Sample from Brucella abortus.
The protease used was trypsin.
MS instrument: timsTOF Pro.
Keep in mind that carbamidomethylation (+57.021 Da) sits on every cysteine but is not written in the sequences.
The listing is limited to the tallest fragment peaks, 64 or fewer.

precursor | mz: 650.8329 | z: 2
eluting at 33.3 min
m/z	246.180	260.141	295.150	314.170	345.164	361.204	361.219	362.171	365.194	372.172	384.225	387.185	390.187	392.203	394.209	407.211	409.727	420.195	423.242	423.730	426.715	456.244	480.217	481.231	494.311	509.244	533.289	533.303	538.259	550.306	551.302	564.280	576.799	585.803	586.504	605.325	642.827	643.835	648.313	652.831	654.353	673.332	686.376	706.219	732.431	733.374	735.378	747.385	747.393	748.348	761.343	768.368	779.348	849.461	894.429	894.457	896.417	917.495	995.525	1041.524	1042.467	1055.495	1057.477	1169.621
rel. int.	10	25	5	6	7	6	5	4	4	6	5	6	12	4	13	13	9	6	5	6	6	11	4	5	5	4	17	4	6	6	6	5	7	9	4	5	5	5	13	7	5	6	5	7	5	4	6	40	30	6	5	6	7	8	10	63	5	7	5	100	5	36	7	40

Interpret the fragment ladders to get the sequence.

For the precursor at m/z 650.8329 in charge state 2+, the neutral mass is 1299.651 Da.

Start at 19.018 (water plus a proton) and follow the y series from the C-terminus:
y2 246.180: +227.162 = tentatively K + V, order unknown
y3 361.204: +115.024 = D
y5 533.289: +172.085 = tentatively A + T, order unknown
y6 648.313: +115.024 = D
y7 747.385: +99.072 = V
y8 894.457: +147.072 = F
y9 1041.524: +147.067 = F
y10 1169.621: +128.097 = K
Last y -> MH+ (whole peptide): 131.04 = M

Start at 1.007 (a proton) and follow the b series from the N-terminus:
b2 260.141: +259.134 = tentatively K + M, order unknown
b3 407.211: +147.070 = F
b(n) 768.368: +361.157 = a gap that this step does not resolve
b(n) 1055.495: +287.127 = tentatively M + R, or T + W, order unknown
Mass difference, last b ion to MH+ minus H2O: 227.15 = tentatively A + R, or K + V, order unknown

Combined: MKFFVD[gap 172.085]D[gap 227.162]. These steps give only the mass of each gap.

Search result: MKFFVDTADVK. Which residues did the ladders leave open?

- TA: calculated 172.085, observed 172.085
- VK: calculated 227.163, observed 227.162
Total: 1299.653 Da calculated, 1299.651 Da from the precursor.

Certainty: 0.99
Peaks accounted for: y2 at 246.180, b2 at 260.141, y3 at 361.204, int. FVD at 362.171, y7-H2O^2 at 365.194, int. VDTA at 387.185, b3-NH3 at 390.187, int. FFV at 394.209, b3 at 407.211, y5 at 533.289, y10-NH3^2 at 576.799, y6 at 648.313, y7 at 747.385, b6 at 768.368, y8 at 894.457, y9 at 1041.524, b9 at 1055.495, y10 at 1169.621
Looks chimeric with: ALEAALGEAESIK, charge 2, m/z 651.35; its peaks: b3 at 314.170, b5 at 456.244, y7 at 733.374, y9 at 917.495